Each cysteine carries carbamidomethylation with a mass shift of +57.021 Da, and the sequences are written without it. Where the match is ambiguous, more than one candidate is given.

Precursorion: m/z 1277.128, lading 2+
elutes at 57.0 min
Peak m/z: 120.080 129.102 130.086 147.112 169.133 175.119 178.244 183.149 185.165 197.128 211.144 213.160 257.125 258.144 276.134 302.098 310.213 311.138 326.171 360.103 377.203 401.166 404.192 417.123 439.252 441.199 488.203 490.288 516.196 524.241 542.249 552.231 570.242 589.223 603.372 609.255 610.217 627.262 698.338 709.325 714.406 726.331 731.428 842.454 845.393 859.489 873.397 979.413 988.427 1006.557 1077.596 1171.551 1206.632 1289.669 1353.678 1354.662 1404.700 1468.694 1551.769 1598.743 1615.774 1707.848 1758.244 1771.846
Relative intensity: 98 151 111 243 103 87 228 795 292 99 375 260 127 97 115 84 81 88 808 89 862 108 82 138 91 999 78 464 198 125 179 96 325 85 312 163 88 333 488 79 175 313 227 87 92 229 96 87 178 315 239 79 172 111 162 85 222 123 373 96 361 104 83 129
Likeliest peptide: VIPIDDEGVFDM[+15.9949]EAFQQLITEK
ID confidence: 99%
Formula: C114H177N25O39S
Cleavages seen: 15 of 21
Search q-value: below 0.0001
Observed mass: 2552.241 Da
Residues the ladder does not order: V1-I2, I4-E7, G8-V9, T20-E21
Matched peaks:
147.11 y(1)
377.20 y(3)
490.29 y(4)
603.37 y(5)
731.43 y(6)
859.49 y(7)
1006.56 y(8)
1077.60 y(9)
1206.63 y(10)
1353.68 y(11)
1468.69 y(12)
1615.77 y(13)
1771.85 y(15)
213.16 b(2)
310.21 b(3)
129.10 y(1)-H2O
130.09 y(1)-NH3
258.14 y(2)-H2O
714.41 y(6)-NH3
842.45 y(7)-NH3
1289.67 y(11)-CH4SO
1404.70 y(12)-CH4SO
726.33 y(12)-NH3++
1551.77 y(13)-CH4SO
1598.74 y(13)-NH3
185.17 a(2)
302.10 internal DEG
326.17 internal PID
360.10 internal DDE
401.17 internal DEGV
404.19 internal FQQ
417.12 internal DDEG
439.25 internal IPID
441.20 internal PIDD
570.24 internal PIDDE
627.26 internal PIDDEG
120.08 immonium F

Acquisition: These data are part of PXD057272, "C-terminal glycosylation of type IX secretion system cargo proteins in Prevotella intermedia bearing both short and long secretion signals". Material from Prevotella intermedia ATCC 25611 = DSM 20706 was analysed. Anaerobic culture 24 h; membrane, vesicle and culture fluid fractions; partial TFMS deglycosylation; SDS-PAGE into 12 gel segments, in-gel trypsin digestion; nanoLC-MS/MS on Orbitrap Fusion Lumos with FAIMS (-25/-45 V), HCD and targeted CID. Sample details: strain: ATCC 25611; medium: brain-heart infusion and tryptic soy broth with hemin, vitamin K and cysteine; time: 24 h growth. The protease used was trypsin. Instrument = Orbitrap Fusion Lumos.